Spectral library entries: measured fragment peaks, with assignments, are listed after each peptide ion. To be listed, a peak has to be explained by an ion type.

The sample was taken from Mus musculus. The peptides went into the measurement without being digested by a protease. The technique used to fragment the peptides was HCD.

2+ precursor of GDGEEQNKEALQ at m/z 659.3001
130.050 530 (y1-NH3)
145.061 384 (a2)
147.077 1000 (y1)
230.078 81 (b3)
260.161 262 (y2)
341.110 79 (b4-H2O)
702.379 57 (y6)
959.483 60 (y8)
987.404 72 (b9)
1058.440 162 (b10)
1171.525 120 (b11)
Confidence: 99%

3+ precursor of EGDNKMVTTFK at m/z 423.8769
102.056 65 (a1)
104.054 224 (imm M)
120.081 631 (imm F)
129.103 1000 (y1-H2O)
130.087 231 (y1-NH3)
147.113 401 (y1)
169.061 126 (b2-H2O)
276.171 88 (y2-H2O)
294.182 516 (y2)
395.230 279 (y3)
398.131 98 (b4-H2O)
496.278 628 (y4)
526.227 230 (b5-H2O)
595.346 225 (y5)
657.267 410 (b6-H2O)
726.387 71 (y6)
Confidence: 99%

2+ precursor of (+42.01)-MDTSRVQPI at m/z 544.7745
104.053 103 (imm M)
146.064 234 (a1)
174.059 191 (b1)
229.155 1000 (y2)
289.085 35 (b2)
339.203 143 (y3-H2O)
633.267 82 (b5)
699.415 59 (y6)
704.340 43 (a6)
732.334 66 (b6)
800.463 70 (y7)
832.399 173 (a7)
860.394 419 (b7)
915.490 147 (y8)
Confidence: 99%

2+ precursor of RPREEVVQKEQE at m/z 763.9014
148.061 48 (y1)
254.162 305 (b2)
258.109 93 (y2-H2O)
259.093 52 (y2-NH3)
276.120 42 (y2)
410.263 96 (b3)
533.257 104 (y4)
561.823 357 (b9²⁺)
617.340 139 (b10-H2O²⁺)
626.345 375 (b10²⁺)
661.316 45 (y5)
681.860 87 (b11-NH3²⁺)
690.374 343 (b11²⁺)
754.896 789 (parent-H2O²⁺)
755.389 1000 (parent-NH3²⁺)
849.458 67 (b7-NH3)
866.488 45 (b7)
977.517 72 (b8-NH3)
994.544 59 (b8)
1273.642 128 (y10)
1370.696 58 (y11)
Confidence: 99%

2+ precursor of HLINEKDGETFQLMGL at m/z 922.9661
104.054 87 (imm M)
110.072 466 (imm H)
120.081 426 (imm F)
189.124 113 (y2)
223.156 510 (a2)
251.151 1000 (b2)
320.165 137 (y3)
346.224 286 (b3-H2O)
364.235 231 (b3)
377.183 84 (int(TFQ))
389.219 76 (int(FQL))
478.279 95 (b4)
607.321 225 (b5)
697.840 109 (b12-H2O²⁺)
706.846 359 (b12²⁺)
754.383 145 (b13-H2O²⁺)
763.388 328 (b13²⁺)
850.443 89 (b7)
1036.508 110 (b9)
1284.625 84 (b11)
1412.682 81 (b12)
1594.782 84 (y14)
Confidence: 99%

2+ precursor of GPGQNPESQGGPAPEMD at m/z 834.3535
101.071 142 (imm Q)
102.055 163 (imm E)
104.053 186 (imm M)
155.082 73 (b2)
212.103 74 (b3)
265.085 323 (y2)
340.162 80 (b4)
358.143 226 (int(PEM))
437.179 96 (b5-NH3)
454.204 94 (b5)
473.170 100 (y4-H2O)
491.181 1000 (y4)
659.271 95 (y6)
895.389 77 (b9)
1009.432 107 (b11)
1159.513 120 (b13-H2O)
1160.500 150 (b13-NH3)
1177.524 493 (b13)
1403.623 77 (b15)
Confidence: 99%